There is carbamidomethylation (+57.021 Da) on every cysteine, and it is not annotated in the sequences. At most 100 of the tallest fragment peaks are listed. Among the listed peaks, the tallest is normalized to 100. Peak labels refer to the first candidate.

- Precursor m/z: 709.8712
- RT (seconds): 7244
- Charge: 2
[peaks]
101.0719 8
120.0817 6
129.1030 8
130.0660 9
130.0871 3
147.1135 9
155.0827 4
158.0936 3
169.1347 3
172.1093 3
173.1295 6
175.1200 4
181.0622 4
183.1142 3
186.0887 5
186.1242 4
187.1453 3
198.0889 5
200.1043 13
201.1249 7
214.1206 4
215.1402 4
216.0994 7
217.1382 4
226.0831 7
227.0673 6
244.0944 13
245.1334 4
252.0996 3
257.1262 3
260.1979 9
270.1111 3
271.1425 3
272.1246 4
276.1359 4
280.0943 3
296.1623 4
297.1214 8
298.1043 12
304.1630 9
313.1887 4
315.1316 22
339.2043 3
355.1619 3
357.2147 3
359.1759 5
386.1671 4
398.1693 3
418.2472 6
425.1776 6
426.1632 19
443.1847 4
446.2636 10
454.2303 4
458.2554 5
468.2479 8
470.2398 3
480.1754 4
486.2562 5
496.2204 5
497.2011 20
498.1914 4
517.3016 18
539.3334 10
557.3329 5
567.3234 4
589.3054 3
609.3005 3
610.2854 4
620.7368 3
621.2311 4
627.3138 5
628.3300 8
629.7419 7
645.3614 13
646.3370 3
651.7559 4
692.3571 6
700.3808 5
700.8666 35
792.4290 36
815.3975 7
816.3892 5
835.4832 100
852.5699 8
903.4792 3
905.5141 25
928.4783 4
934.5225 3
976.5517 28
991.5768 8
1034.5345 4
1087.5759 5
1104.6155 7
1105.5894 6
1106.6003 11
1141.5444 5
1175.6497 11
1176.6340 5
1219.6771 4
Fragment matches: y1 at 147.1135 | y2 at 260.1979 | y4 at 446.2636 | y5 at 517.3016 | y6 at 645.3614 | y7 at 792.4290 | y8 at 905.5141 | y9 at 976.5517 | y10 at 1104.6155 | y11 at 1175.6497 | b2 at 244.0944 | b3 at 315.1316 | b6 at 627.3138 | y1-H2O at 129.1030 | y1-NH3 at 130.0871 | y6-NH3 at 628.3300 | y10-NH3 at 1087.5759 | b2-H2O at 226.0831 | b2-NH3 at 227.0673 | b3-H2O at 297.1214 | b3-NH3 at 298.1043 | b4-H2O at 425.1776 | b4-NH3 at 426.1632 | b5-H2O at 496.2204 | b5-NH3 at 497.2011 | b6-H2O at 609.3005 | b6-NH3 at 610.2854 | b11-H2O at 1141.5444 | a1 at 101.0719 | a2 at 216.0994 | precursor-H2O^2 at 700.8666 | int(AQ-CO) at 172.1093 | int(AQ) at 200.1043 | int(QAG) at 257.1262 | int(AQA) at 271.1425 | int(FQ) at 276.1359 | int(QAL) at 313.1887 | int(DAQA) at 386.1671 | Imm-F at 120.0817
Suggested sequence: QDAQALFQAGELK
Match probability: 99%
Modified residues: none; Precursor mass error: +5.4 ppm; Bond coverage: 10 of 12; Organism: Homo sapiens; Neutral mass: 1417.728 Da

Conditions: Material from Homo sapiens was analysed. The sample: method: Q Exactive, LC-MS/MS. Fragmentation mode: HCD.